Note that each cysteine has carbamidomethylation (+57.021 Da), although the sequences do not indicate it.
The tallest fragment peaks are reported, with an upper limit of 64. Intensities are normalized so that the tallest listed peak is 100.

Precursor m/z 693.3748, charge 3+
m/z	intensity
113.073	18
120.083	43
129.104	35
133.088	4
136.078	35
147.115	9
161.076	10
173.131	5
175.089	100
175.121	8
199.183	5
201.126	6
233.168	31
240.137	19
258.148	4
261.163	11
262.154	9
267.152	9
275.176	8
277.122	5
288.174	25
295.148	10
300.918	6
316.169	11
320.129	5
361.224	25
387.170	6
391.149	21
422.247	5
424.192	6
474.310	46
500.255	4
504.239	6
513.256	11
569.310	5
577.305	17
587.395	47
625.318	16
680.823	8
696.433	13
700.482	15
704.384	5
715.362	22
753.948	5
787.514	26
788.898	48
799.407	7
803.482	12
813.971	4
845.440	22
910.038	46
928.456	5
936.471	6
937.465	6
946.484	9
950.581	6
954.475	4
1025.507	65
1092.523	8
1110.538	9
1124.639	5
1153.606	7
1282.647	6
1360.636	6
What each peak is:
120.083 → F immonium
136.078 → Y immonium
175.121 → y_1
262.154 → y_2
361.224 → y_3
387.170 → b_4-H2O
474.310 → y_4
500.255 → b_5-H2O
587.395 → y_5
680.823 → b_13-H2O^2
700.482 → y_6
787.514 → y_7
936.471 → b_9-H2O
950.581 → y_8
954.475 → b_9
1110.538 → b_11-H2O
1124.639 → y_10
1360.636 → b_13-H2O
Proposed sequence: EGFAIAHDISSYSLLLVSR, probability 90%
Matched intensity: 30%
Protein match: Enoyl-[acyl-carrier-protein] reductase [NADH] (fabI, A0AAW9JY40)
Probable co-eluting peptide: GM(+15.99)WLFFEKPETEFFGAK (3+), giving y_1 147.115, y_3 275.176, b_3 391.149, y_4 422.247, y_7 799.407, y_8 928.456, y_9 1025.507, y_10 1153.606, y_11 1282.647

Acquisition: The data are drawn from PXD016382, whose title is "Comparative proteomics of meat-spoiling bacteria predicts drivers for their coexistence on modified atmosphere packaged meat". Recorded for this sample: material: bacterial cells; medium: meat simulation medium; time: exponential growth phase. The proteins had been digested by trypsin. Setup: Q Exactive HF-X, HCD.